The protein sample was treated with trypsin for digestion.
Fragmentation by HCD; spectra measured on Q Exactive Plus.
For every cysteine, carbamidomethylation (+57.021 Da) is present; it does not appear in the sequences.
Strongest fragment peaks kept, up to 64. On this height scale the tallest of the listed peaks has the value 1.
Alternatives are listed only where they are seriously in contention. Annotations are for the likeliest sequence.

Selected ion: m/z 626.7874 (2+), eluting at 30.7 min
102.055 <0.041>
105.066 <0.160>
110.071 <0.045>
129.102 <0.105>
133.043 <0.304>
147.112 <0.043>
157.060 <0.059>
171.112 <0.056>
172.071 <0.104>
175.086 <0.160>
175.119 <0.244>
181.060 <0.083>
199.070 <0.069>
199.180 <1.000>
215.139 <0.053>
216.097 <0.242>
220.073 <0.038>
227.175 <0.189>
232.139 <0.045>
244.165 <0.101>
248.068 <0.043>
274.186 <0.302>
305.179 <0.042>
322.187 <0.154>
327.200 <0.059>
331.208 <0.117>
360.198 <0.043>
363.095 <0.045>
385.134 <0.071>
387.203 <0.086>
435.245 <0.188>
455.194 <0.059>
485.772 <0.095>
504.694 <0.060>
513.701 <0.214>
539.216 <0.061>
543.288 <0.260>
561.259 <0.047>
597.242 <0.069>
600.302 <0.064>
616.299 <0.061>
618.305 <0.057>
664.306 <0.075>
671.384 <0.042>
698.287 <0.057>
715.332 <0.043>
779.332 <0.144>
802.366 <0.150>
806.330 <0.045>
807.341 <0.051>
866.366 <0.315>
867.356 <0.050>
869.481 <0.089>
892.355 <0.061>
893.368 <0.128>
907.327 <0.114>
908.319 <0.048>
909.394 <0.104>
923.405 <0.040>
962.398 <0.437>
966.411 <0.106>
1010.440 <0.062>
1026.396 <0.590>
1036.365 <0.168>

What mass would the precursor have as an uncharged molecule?
Result 1251.560 Da; calc: (m/z − 1.00728) × 2.

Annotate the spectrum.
{"y1 +R": 175.119, "y2 +V": 274.186, "y5 +QM(+15.99)D": 664.306, "y6 +D": 779.332, "y7 +S": 866.366, "y8 +C": 1026.396, "y8++": 513.701, "b2 +LI": 227.175, "b3 +C": 387.203, "y6-CH4SO": 715.332, "y7-CH4SO": 802.366, "y8-CH4SO": 962.398, "y8-H2O++": 504.694, "a2": 199.180, "int CSD": 363.095, "C(cam) immonium": 133.043}

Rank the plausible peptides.
LICSDQM(+15.99)DVR
Match confidence: secure, 99%
Alternatives: n/a